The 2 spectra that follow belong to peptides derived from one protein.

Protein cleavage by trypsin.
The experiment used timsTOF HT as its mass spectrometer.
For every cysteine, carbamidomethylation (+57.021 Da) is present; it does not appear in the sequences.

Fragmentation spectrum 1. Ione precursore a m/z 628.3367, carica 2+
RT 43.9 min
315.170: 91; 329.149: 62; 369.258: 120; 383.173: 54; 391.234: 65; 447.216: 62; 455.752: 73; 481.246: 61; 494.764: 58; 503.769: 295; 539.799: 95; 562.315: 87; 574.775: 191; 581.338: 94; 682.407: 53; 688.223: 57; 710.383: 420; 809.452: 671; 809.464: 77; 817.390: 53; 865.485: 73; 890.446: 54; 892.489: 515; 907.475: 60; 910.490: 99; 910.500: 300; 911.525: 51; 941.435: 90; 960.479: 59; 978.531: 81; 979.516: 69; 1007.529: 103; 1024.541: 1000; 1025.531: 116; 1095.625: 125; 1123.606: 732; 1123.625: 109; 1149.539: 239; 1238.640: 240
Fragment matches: 329.149: y3-17, 369.258: b3, 447.216: y4, 455.752: b8(2+), 503.769: b9-18(2+), 562.315: b10(2+), 581.338: b5, 710.383: b6, 809.452: b7, 892.489: b8-18, 910.500: b8, 1007.529: b9-17, 1024.541: b9, 1123.606: b10
Suggested sequence: VIRPDEVTNVN
Posterior probability: 0.99

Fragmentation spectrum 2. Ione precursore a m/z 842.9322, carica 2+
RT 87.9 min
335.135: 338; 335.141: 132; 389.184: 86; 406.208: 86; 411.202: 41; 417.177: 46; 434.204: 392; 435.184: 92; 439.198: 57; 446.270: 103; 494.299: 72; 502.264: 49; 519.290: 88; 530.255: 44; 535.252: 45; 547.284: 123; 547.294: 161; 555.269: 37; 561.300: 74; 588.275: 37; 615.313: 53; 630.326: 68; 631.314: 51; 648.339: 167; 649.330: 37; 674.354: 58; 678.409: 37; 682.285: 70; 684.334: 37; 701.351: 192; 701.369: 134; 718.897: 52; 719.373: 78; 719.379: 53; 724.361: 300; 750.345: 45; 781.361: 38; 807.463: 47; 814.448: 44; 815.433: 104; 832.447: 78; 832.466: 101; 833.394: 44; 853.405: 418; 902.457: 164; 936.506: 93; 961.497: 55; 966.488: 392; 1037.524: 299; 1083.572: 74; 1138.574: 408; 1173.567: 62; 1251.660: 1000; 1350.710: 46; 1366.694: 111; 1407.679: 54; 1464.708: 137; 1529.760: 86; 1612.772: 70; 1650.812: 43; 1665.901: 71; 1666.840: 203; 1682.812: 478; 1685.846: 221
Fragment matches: 335.135: b3, 406.208: a4, 417.177: b4-17, 434.204: b4, 446.270: y4, 519.290: a5, 530.255: b5-17, 547.284: b5, 561.300: y5, 630.326: b6-18, 631.314: b6-17, 648.339: b6, 701.369: b7-18, 719.373: b7, 724.361: y6, 814.448: b8-18, 815.433: b8-17, 832.466: b8, 853.405: y7, 961.497: b9, 966.488: y8, 1037.524: y9, 1138.574: y10, 1251.660: y11
Suggested sequence: GNYVITALEYDLASR
Posterior probability: 0.99

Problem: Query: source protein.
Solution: Phage protein (A0A6M4B7D8, Pseudomonas phage).

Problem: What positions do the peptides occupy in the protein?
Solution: VIRPDEVTNVN (208-218), GNYVITALEYDLASR (259-273).

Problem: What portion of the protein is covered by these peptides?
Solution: The protein has 287 residues and they cover 26 of them (9%).